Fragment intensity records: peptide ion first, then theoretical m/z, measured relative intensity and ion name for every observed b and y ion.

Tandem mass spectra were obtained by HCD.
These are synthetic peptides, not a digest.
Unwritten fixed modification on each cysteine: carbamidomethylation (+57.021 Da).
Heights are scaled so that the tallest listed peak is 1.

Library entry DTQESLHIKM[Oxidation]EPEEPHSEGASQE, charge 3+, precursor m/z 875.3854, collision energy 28
(148.060, 0.85) [y1]
(217.082, 0.39) [b2]
(276.119, 0.50) [y2]
(345.140, 0.30) [b3]
(363.151, 0.40) [y3]
(474.183, 0.32) [b4]
(491.210, 0.11) [y5]
(561.215, 0.19) [b5]
(600.290, 0.07) [b10(2+)]
(648.771, 0.21) [y12(2+)]
(664.811, 0.67) [b11(2+)]
(674.299, 0.11) [b6]
(707.284, 0.15) [y7]
(713.338, 0.14) [b12(2+)]
(777.859, 0.13) [b13(2+)]
(811.358, 0.69) [b7]
(842.380, 0.60) [b14(2+)]
(844.343, 0.09) [y8]
(850.857, 0.16) [y15(2+)]
(907.399, 0.12) [y16(2+)]
(924.442, 0.57) [b8]
(941.396, 0.51) [y9]
(959.436, 0.50) [b16(2+)]
(975.929, 0.32) [y17(2+)]
(1002.952, 0.23) [b17(2+)]
(1032.471, 0.07) [y18(2+)]
(1052.537, 0.19) [b9]
(1067.473, 0.58) [b18(2+)]
(1075.987, 0.20) [y19(2+)]
(1095.984, 0.22) [b19(2+)]
(1131.503, 1.00) [b20(2+)]
(1140.508, 0.24) [y20(2+)]
(1175.019, 0.66) [b21(2+)]
(1204.537, 0.10) [y21(2+)]
(1239.048, 0.30) [b22(2+)]
(1296.534, 0.18) [y12]
(1328.615, 0.12) [b11]

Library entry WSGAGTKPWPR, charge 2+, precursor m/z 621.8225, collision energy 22
(175.119, 0.17) [y1]
(272.172, 0.18) [y2]
(274.119, 0.22) [b2]
(331.140, 0.07) [b3]
(402.177, 0.18) [b4]
(421.238, 0.04) [y7(2+)]
(456.756, 0.20) [y8(2+)]
(458.251, 0.04) [y3]
(485.267, 1.00) [y9(2+)]
(528.783, 1.00) [y10(2+)]
(555.304, 0.90) [y4]
(560.246, 0.07) [b6]
(683.399, 0.23) [y5]
(688.341, 0.35) [b7]
(784.446, 0.15) [y6]
(841.468, 0.60) [y7]
(912.505, 0.12) [y8]
(969.526, 0.55) [y9]
(971.473, 0.13) [b9]
(1056.558, 0.21) [y10]

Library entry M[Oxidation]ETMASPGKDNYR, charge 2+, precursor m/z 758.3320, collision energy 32
(175.119, 0.13) [y1]
(277.085, 0.45) [b2]
(378.133, 0.33) [b3]
(425.214, 0.11) [y7(2+)]
(452.225, 0.27) [y3]
(468.730, 0.08) [y8(2+)]
(509.173, 0.07) [b4]
(567.252, 0.09) [y4]
(569.769, 0.03) [y10(2+)]
(620.293, 0.16) [y11(2+)]
(667.243, 0.04) [b6]
(695.347, 0.08) [y5]
(752.369, 0.10) [y6]
(849.421, 1.00) [y7]
(936.453, 0.68) [y8]
(1007.490, 0.53) [y9]
(1138.531, 0.28) [y10]
(1239.579, 0.23) [y11]

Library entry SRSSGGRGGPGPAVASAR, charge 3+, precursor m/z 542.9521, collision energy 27
(175.119, 0.30) [y1]
(244.140, 0.11) [b2]
(331.172, 0.12) [b3]
(336.195, 0.14) [y7(2+)]
(344.678, 0.25) [b7(2+)]
(404.225, 0.09) [y4]
(413.233, 0.17) [y9(2+)]
(478.736, 0.11) [b11(2+)]
(503.294, 0.11) [y5]
(612.316, 0.20) [b14(2+)]
(647.834, 0.25) [b15(2+)]
(648.842, 0.28) [y15(2+)]
(671.383, 0.16) [y7]
(691.350, 0.14) [b16(2+)]
(692.358, 1.00) [y16(2+)]
(726.869, 0.58) [b17(2+)]

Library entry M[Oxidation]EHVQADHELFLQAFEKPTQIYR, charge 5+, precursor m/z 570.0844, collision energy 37
(175.119, 0.09) [y1]
(277.085, 0.02) [b2]
(338.182, 0.10) [y2]
(365.150, 0.02) [b9(3+)]
(389.216, 0.05) [y6(2+)]
(414.144, 0.03) [b3]
(451.266, 0.09) [y3]
(453.264, 0.13) [y7(2+)]
(482.701, 0.30) [b8(2+)]
(513.213, 0.04) [b4]
(517.785, 0.03) [y8(2+)]
(547.222, 1.00) [b9(2+)]
(579.325, 0.05) [y4]
(591.319, 0.09) [y9(2+)]
(603.764, 0.57) [b10(2+)]
(626.838, 0.13) [y10(2+)]
(677.298, 0.21) [b11(2+)]
(690.867, 0.02) [y11(2+)]
(733.840, 0.03) [b12(2+)]
(777.425, 0.86) [y6]
(827.335, 0.11) [b7]
(905.520, 0.11) [y7]
(964.394, 0.01) [b8]
(1034.563, 0.06) [y8]
(1181.631, 0.02) [y9]

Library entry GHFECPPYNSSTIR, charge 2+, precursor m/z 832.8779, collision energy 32
(175.119, 0.06) [y1]
(195.088, 0.86) [b2]
(288.203, 0.01) [y2]
(342.156, 0.44) [b3]
(389.251, 0.01) [y3]
(469.241, 0.02) [y8(2+)]
(471.199, 0.24) [b4]
(476.283, 0.02) [y4]
(517.767, 0.09) [y9(2+)]
(563.315, 0.04) [y5]
(597.782, 0.01) [y10(2+)]
(631.229, 0.21) [b5]
(677.358, 0.04) [y6]
(728.282, 0.02) [b6]
(804.367, 0.04) [y13(2+)]
(840.421, 0.02) [y7]
(937.474, 0.18) [y8]
(988.398, 0.01) [b8]
(1034.526, 1.00) [y9]
(1102.441, 0.01) [b9]
(1194.557, 0.33) [y10]
(1323.600, 0.28) [y11]
(1470.668, 0.33) [y12]

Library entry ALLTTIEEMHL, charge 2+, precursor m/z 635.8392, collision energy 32
(132.102, 0.12) [y1]
(185.128, 0.76) [b2]
(269.161, 0.56) [y2]
(298.213, 0.20) [b3]
(399.260, 0.09) [b4]
(400.201, 0.22) [y3]
(529.244, 0.15) [y4]
(658.286, 0.46) [y5]
(771.371, 0.40) [y6]
(872.418, 0.68) [y7]
(973.466, 1.00) [y8]
(1086.550, 0.43) [y9]

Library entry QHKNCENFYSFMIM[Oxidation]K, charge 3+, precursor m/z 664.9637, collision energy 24
(147.113, 0.11) [y1]
(294.148, 0.18) [y2]
(399.172, 0.05) [b6(2+)]
(407.232, 0.16) [y3]
(468.222, 0.12) [y7(2+)]
(529.727, 0.18) [b8(2+)]
(538.273, 0.14) [y4]
(611.259, 0.15) [b9(2+)]
(685.341, 0.20) [y5]
(772.373, 1.00) [y6]
(793.829, 0.13) [b12(2+)]
(850.371, 0.04) [b13(2+)]
(864.383, 0.14) [y13(2+)]
(935.437, 0.71) [y7]
(1082.505, 0.19) [y8]

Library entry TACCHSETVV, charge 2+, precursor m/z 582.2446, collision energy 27
(118.086, 0.29) [y1]
(173.092, 0.23) [b2]
(217.155, 0.30) [y2]
(318.202, 0.02) [y3]
(333.123, 0.02) [b3]
(359.126, 0.01) [b6(2+)]
(423.647, 0.13) [b7(2+)]
(474.171, 0.57) [b8(2+)]
(496.202, 0.03) [y8(2+)]
(523.705, 0.23) [b9(2+)]
(531.721, 0.02) [y9(2+)]
(630.212, 0.06) [b5]
(671.336, 0.02) [y6]
(717.244, 0.05) [b6]
(831.367, 0.05) [y7]
(846.287, 0.30) [b7]
(947.335, 1.00) [b8]
(991.397, 0.19) [y8]
(1046.403, 0.29) [b9]
(1062.434, 0.02) [y9]

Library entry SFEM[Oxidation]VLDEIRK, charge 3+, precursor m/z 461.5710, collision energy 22
(147.113, 0.01) [y1]
(208.653, 0.01) [y3(2+)]
(235.108, 0.23) [b2]
(273.174, 0.03) [y4(2+)]
(303.214, 0.01) [y2]
(330.687, 0.02) [y5(2+)]
(364.150, 0.02) [b3]
(387.229, 0.03) [y6(2+)]
(416.298, 0.01) [y3]
(436.764, 0.04) [y7(2+)]
(510.281, 0.13) [y8(2+)]
(511.186, 0.02) [b4]
(545.341, 0.02) [y4]
(574.803, 1.00) [y9(2+)]
(610.254, 0.03) [b5]
(618.800, 0.01) [b10(2+)]
(648.337, 0.10) [y10(2+)]
(660.367, 0.05) [y5]
(723.338, 0.01) [b6]
(773.452, 0.02) [y6]
(838.365, 0.01) [b7]
(872.520, 0.01) [y7]
(1019.555, 0.01) [y8]